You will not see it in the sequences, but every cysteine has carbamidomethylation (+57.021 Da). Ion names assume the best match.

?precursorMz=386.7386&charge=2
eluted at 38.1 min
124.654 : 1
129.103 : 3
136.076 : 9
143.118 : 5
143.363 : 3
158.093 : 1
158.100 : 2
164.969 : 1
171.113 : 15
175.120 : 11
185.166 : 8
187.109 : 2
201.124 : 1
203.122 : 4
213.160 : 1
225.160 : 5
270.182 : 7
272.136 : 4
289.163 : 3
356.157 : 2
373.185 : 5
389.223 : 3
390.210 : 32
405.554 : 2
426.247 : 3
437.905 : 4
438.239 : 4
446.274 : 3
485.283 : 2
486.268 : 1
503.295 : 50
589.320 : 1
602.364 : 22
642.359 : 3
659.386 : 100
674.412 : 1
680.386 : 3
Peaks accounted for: 143.118 = a2 | 158.093 = y1-NH3 | 171.113 = b2 | 175.120 = y1 | 185.166 = internal VI-CO | 213.160 = internal VI | 270.182 = b3 | 272.136 = y2-NH3 | 289.163 = y2 | 373.185 = y3-NH3 | 390.210 = y3 | 485.283 = y4-H2O | 486.268 = y4-NH3 | 503.295 = y4 | 602.364 = y5 | 642.359 = y6-NH3 | 659.386 = y6
Top hit: IGVITNR 99%
Modifications: none; Error: +3.1 ppm; Bonds covered: 6 of 6; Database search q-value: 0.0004; From protein: Small ribosomal subunit protein eS4, X isoform (RPS4X, P62701); Protein positions: 192-198; Taxon: Homo sapiens; Neutral mass: 771.463 Da

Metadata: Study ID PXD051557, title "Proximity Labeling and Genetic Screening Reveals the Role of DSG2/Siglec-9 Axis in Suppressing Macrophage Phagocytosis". Sample organism: Homo sapiens. The sample: strain: A375 melanoma cell line; material: cells; extract: streptavidin enrichment of biotinylated proteins. Peptides were generated by digestion with trypsin. Fragmentation was carried out by HCD, with Q Exactive as the instrument.